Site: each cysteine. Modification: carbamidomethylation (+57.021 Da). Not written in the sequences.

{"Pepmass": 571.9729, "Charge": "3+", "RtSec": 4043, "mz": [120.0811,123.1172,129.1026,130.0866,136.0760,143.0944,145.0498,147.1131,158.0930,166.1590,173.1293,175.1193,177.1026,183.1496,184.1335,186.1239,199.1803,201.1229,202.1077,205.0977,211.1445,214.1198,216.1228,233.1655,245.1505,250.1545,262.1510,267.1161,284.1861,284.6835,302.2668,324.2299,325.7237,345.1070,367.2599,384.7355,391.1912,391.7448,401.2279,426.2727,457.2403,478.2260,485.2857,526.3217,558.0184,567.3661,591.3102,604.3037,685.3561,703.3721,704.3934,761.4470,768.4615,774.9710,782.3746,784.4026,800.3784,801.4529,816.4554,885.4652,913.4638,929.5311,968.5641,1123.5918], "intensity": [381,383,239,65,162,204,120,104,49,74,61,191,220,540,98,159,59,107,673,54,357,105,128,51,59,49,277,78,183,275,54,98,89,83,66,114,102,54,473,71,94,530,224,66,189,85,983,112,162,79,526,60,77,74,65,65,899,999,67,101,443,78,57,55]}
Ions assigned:
y1 +R 175.1193
y2 +S 262.1510
y3 +E 391.1912
y4 +S 478.2260
y5 +L 591.3102
y6 +L 704.3934
y7 +P 801.4529
y7(2+) 401.2279
b4 457.2403
b6 +DL 685.3561
b7 +D 800.3784
b8 +I 913.4638
b10 +PL 1123.5918
y1-NH3 158.0930
y14-H2O(2+) 784.4026
b2-NH3 211.1445
b7-H2O 782.3746
a8 885.4652
internal LS-CO 173.1293
internal VN-CO 186.1239
internal LS 201.1229
internal VN 214.1198
internal IPL 324.2299
internal NDD 345.1070
Top candidate: KVNDDLDIPLLSESR (prob. 99%)
Modified residues: none | Formula: C73H124N20O27 | Theoretical neutral mass: 1712.8945 Da | Precursor mass error: +1.4 ppm | Share of listed intensity explained: 55% | Backbone bonds with an ion: 10 of 14 | Source protein: Uncharacterized protein (Esi_0083_0067, D7G7I4) | Species: Ectocarpus siliculosus | Neutral mass: 1712.897 Da | Order not fixed by the main ion series: K1-D4, D5-L6

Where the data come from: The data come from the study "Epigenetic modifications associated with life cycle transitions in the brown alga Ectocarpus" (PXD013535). This one is from Ectocarpus siliculosus. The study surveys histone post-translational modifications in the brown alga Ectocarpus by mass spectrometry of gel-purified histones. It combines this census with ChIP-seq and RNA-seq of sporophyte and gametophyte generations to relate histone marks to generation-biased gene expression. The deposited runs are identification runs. The sample: strain: Ec32; material: histones from isolated nuclei; extract: acid-extracted histones, SDS-PAGE gel band, protease digest. Proteins were subjected to digestion with trypsin. Instrument: Q Exactive HF-X; fragmentation: HCD.